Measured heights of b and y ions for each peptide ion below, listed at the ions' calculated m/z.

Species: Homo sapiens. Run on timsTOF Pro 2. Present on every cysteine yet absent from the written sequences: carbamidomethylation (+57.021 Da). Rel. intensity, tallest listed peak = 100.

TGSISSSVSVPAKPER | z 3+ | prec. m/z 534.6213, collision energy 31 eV
246.108; 11 "b3"
265.158; 9 "y4(2+)"
349.203; 19 "y6(2+)"
401.214; 29 "y3"
442.253; 11 "y8(2+)"
446.225; 12 "b5"
491.788; 9 "y9(2+)"
529.309; 6 "y4"
533.257; 8 "b6"
535.304; 15 "y10(2+)"
578.820; 16 "y11(2+)"
600.346; 17 "y5"
601.325; 7 "b13(2+)"
622.336; 48 "y12(2+)"
678.878; 7 "y13(2+)"
697.399; 100 "y6"
719.357; 5 "b8"
722.394; 9 "y14(2+)"
750.904; 7 "y15(2+)"
796.468; 4 "y7"
806.389; 5 "b9"
883.500; 24 "y8"
905.457; 4 "b10"
982.568; 8 "y9"
1069.600; 9 "y10"
1156.632; 2 "y11"
1243.664; 2 "y12"

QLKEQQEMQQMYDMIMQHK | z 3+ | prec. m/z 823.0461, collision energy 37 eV
284.172; 67 "y2"
499.287; 64 "b4"
543.271; 100 "y4"
572.277; 58 "b9(2+)"
627.346; 50 "b5"
636.306; 89 "b10(2+)"
656.355; 64 "y5"
662.796; 75 "y10(2+)"
701.826; 84 "b11(2+)"
755.405; 49 "b6"
787.395; 82 "y6"
840.871; 19 "b13(2+)"
884.447; 51 "b7"
902.422; 61 "y7"
1015.488; 58 "b8"
1065.486; 70 "y8"
1113.494; 70 "y17(2+)"
1143.546; 29 "b9"
1196.526; 6 "y9"
1324.585; 51 "y10"
1402.645; 34 "b11"

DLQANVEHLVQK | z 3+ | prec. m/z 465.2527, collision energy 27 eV
374.240; 34 "y3"
426.751; 40 "y7(2+)"
483.772; 37 "y8(2+)"
487.324; 48 "y4"
519.291; 46 "y9(2+)"
542.257; 34 "b5"
583.320; 100 "y10(2+)"
624.383; 28 "y5"
753.425; 28 "y6"
852.494; 52 "y7"
966.537; 21 "y8"
1037.574; 19 "y9"

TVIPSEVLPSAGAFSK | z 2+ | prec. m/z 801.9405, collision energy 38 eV
201.123; 38 "b2"
234.145; 49 "y2"
314.207; 40 "b3"
381.213; 43 "y3"
411.260; 26 "b4"
452.250; 42 "y4"
498.292; 60 "b5"
509.272; 55 "y5"
627.335; 9 "b6"
667.341; 38 "y7"
726.403; 54 "b7"
764.394; 100 "y8"
839.487; 45 "b8"
877.478; 41 "y9"
976.546; 44 "y10"
1105.589; 57 "y11"
1192.621; 32 "y12"
1289.674; 30 "y13"
1402.758; 62 "y14"

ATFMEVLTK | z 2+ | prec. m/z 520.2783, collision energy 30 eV
361.245; 22 "y3"
460.313; 30 "y4"
580.244; 30 "b5"
589.356; 27 "y5"
720.396; 100 "y6"
867.464; 32 "y7"
968.512; 13 "y8"